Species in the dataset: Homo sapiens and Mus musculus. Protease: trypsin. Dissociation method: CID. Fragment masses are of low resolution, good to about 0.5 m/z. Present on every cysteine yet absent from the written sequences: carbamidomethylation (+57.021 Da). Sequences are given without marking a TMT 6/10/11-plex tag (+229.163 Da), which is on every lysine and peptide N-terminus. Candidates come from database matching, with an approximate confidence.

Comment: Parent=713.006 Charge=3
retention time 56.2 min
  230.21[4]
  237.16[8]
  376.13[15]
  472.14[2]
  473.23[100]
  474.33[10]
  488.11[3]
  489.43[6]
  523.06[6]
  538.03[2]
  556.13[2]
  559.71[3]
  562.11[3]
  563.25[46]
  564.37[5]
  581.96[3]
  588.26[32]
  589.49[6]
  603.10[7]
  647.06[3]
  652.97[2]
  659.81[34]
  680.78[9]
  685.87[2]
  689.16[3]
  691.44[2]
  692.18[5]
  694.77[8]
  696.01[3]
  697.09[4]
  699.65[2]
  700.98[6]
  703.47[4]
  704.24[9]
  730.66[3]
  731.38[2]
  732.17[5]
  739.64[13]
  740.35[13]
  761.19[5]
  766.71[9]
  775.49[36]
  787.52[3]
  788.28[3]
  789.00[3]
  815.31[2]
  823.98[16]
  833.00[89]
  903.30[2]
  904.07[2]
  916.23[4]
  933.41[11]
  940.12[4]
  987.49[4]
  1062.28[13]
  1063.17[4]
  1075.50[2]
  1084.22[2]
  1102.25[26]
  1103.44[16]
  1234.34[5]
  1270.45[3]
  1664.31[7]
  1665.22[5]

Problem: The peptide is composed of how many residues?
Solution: 16 residues long.

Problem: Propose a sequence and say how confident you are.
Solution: DSMPTATEGDDEADPK (prob. 99%)

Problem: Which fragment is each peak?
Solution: 237.16: y2²⁺; 376.13: y1; 473.23: y2; 474.33: y2 13C; 563.25: b3; 564.37: b3 13C; 588.26: y3; 739.64: b12²⁺ or y12²⁺; 761.19: b5; 766.71: b13-H2O²⁺ or b13-NH3²⁺; 775.49: b13²⁺; 788.28: y5; 823.98: b14-H2O²⁺; 833.00: b14²⁺; 903.30: y6; 933.41: b7; 1062.28: b8; 1063.17: b8 13C; 1075.50: y8; 1234.34: b10

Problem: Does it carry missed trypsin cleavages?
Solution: Count: 0.

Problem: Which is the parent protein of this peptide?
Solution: Selenocysteine-specific elongation factor (Eefsec, Q9JHW4, Mus musculus), residues 369 to 384.

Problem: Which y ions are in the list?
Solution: y1, y2, y3, y5, y6 and y8.